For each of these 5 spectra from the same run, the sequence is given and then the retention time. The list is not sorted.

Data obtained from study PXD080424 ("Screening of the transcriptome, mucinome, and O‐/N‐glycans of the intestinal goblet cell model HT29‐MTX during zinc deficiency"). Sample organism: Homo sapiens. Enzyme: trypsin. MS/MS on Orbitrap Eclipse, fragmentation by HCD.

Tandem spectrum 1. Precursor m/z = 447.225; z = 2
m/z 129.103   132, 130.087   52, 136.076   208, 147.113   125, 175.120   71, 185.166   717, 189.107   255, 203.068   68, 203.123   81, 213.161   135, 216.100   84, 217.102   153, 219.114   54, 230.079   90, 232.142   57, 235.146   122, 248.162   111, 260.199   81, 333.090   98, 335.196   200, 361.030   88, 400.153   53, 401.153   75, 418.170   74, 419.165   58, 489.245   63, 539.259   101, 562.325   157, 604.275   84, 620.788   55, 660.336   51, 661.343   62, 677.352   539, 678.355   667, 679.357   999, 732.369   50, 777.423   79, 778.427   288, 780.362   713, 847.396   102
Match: LCDNLSTK - 0.99
Interpreted peaks: y1 (147.113) | y2 (248.162) | y3 (335.196) | y5 (562.325) | y6 (677.352) | y7 (780.362) | b2 (217.102) | y1-H2O (129.103) | y1-NH3 (130.087) | a2 (189.107) | internal CDN (333.090)
Elution time: 29.5 minutes

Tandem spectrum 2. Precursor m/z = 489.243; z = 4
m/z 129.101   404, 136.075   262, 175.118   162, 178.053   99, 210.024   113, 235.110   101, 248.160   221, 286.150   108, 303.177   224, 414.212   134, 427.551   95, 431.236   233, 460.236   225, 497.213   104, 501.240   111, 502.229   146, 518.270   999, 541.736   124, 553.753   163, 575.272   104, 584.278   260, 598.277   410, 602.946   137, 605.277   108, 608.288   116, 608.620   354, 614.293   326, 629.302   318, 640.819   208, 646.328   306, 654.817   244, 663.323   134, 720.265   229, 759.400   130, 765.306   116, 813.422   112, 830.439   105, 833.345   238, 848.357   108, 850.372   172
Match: ISREECDKYALQSQQR - 0.99
Interpreted peaks: y1 (175.118) | y2 (303.177) | y3 (431.236) | y4 (518.270) | y5 (646.328) | y7 (830.439) | y15(3+) (614.293) | b7 (833.345) | b10(2+) (598.277) | b11(2+) (654.817) | y2-NH3 (286.150) | y3-NH3 (414.212) | y4-NH3 (501.240) | y5-NH3 (629.302) | y7-NH3 (813.422) | b9-H2O(2+) (553.753) | internal YA (235.110) | internal SREE (502.229) | imm. Y (136.075)
Elution time: 35.7 minutes

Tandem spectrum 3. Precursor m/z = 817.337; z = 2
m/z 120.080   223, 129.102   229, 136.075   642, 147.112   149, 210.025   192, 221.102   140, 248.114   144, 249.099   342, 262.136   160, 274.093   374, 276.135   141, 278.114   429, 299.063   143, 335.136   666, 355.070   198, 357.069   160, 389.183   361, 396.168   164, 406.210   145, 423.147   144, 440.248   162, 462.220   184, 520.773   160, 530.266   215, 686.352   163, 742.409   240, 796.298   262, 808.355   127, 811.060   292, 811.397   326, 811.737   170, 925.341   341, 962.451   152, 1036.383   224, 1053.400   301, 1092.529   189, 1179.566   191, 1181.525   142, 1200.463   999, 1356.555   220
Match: YNGVFQECCQAEDK - 0.99
Interpreted peaks: y1 (147.112) | y4 (462.220) | y7 (796.298) | y8 (925.341) | y9 (1053.400) | y10 (1200.463) | y12 (1356.555) | b2 (278.114) | b3 (335.136) | y1-H2O (129.102) | y9-NH3 (1036.383) | internal FQ (276.135) | imm. F (120.080) | imm. Y (136.075)
Elution time: 51.8 minutes

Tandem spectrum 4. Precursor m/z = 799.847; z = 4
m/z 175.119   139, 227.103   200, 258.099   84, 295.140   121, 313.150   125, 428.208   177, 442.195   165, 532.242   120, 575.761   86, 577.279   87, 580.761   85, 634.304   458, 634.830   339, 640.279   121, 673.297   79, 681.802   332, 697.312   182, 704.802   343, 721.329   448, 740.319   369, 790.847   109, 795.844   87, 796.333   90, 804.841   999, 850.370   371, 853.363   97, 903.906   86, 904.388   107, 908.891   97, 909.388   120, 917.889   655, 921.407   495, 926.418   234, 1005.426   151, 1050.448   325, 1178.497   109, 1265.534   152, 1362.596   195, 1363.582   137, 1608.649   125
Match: RCPAPGDTQHSEEAEPEPSQEAESGSWER - 0.99
Interpreted peaks: y1 (175.119) | y4 (577.279) | y6 (721.329) | y7 (850.370) | y8 (921.407) | y9 (1050.448) | y11 (1265.534) | y12 (1362.596) | y12(2+) (681.802) | b4 (428.208) | b7 (697.312) | b9 (926.418) | b10(2+) (532.242) | b11(2+) (575.761) | b12(2+) (640.279) | b13(2+) (704.802) | b14(2+) (740.319) | b15(2+) (804.841) | b16(2+) (853.363) | b17(2+) (917.889) | y8-NH3 (904.388) | b9-NH3 (909.388) | b15-NH3(2+) (796.333) | b17-H2O(2+) (908.891) | internal EP (227.103) | internal PSQ-H2O (295.140) | internal PSQ (313.150) | internal EPSQ (442.195)
Elution time: 39.8 minutes

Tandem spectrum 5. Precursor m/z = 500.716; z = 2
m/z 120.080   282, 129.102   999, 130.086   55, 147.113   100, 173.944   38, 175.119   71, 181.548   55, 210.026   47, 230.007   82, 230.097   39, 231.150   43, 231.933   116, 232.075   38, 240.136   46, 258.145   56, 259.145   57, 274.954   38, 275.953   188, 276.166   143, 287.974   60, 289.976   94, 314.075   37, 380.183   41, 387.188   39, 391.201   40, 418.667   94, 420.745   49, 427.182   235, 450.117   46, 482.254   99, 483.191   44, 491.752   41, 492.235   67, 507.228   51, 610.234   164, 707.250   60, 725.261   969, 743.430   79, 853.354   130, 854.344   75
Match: FKDCCQEK - 0.99
Interpreted peaks: y1 (147.113) | y4 (507.228) | y5 (610.234) | y7 (853.354) | y7(2+) (427.182) | b2 (276.166) | b3 (391.201) | b6 (725.261) | y1-H2O (129.102) | y1-NH3 (130.086) | y2-H2O (258.145) | y3-NH3 (387.188) | y7-NH3(2+) (418.667) | b2-NH3 (259.145) | b6-H2O (707.250) | internal CQ (232.075) | imm. F (120.080)
Elution time: 20.9 minutes